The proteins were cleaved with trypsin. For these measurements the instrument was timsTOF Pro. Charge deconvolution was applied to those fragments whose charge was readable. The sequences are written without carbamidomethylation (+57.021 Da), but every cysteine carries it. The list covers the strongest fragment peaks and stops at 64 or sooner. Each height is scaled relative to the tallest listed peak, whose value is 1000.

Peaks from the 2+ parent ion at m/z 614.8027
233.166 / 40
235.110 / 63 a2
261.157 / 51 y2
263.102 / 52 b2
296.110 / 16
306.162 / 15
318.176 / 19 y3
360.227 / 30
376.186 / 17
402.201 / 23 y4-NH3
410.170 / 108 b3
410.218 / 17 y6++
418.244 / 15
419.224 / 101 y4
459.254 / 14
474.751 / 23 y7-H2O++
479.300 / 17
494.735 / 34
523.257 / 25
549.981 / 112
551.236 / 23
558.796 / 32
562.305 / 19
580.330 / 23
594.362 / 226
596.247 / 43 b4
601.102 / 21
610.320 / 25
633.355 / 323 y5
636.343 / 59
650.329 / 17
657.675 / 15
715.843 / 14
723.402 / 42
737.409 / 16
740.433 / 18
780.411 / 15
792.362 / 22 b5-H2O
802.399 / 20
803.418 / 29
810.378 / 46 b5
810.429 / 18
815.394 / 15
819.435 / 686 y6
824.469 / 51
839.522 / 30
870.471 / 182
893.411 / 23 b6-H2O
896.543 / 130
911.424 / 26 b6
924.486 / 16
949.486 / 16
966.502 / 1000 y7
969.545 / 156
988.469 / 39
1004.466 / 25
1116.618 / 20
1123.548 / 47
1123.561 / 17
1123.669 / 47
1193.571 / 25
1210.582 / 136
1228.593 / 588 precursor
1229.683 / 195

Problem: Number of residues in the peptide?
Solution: Length: 9 residues.

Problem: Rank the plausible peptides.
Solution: DFFWK(hib)TGNK
Assignment confidence: high, 90%

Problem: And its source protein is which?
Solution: Deoxyribose-phosphate aldolase (Dera, Q91YP3), residues 242 to 250.

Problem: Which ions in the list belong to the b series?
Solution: b2, b3, b4, b5 and b6.

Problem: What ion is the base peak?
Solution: m/z 966.502 is identified as y7, representing the last 7 residues (FWKTGNK), charge 1+.

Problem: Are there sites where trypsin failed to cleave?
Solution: No missed sites.